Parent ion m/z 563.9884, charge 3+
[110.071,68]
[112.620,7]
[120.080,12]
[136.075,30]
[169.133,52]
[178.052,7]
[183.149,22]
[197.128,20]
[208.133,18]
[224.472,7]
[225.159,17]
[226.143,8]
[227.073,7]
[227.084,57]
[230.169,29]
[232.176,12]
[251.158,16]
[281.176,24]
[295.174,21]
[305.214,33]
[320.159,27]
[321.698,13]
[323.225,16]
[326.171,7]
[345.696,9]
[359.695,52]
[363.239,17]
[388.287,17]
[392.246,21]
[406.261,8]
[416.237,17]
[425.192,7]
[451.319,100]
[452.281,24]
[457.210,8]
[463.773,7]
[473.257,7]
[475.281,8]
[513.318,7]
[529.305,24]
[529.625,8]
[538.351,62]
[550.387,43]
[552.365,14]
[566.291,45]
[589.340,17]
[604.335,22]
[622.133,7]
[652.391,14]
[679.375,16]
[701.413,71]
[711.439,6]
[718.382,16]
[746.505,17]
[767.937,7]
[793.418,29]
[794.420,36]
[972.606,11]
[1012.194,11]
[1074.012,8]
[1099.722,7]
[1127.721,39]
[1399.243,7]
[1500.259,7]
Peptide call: [+304.2071]-TC[+57.0215]INPVYSK[+304.2071]
Conf.: confident, 99%
PTMs: a TMTpro tag on the N-terminus, carbamidomethylation on C2 and a TMTpro tag on K9; Matched intensity: 29%
Peaks accounted for:
* 136.075 = imm. Y
* 305.214 = intact tag
* 406.261 = b1+
* 451.319 = y1+
* 538.351 = y2+
* 566.291 = b2+
* 679.375 = b3+
* 701.413 = y3+
* 793.418 = b4+

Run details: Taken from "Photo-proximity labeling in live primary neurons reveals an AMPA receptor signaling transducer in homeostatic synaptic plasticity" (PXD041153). The sample was obtained from Rattus norvegicus. The sample: material: primary neurons. Peptides were generated by digestion with trypsin. Measurements were performed with Orbitrap Exploris 480 as the instrument. Charge deconvolution was applied to those fragments whose charge was readable.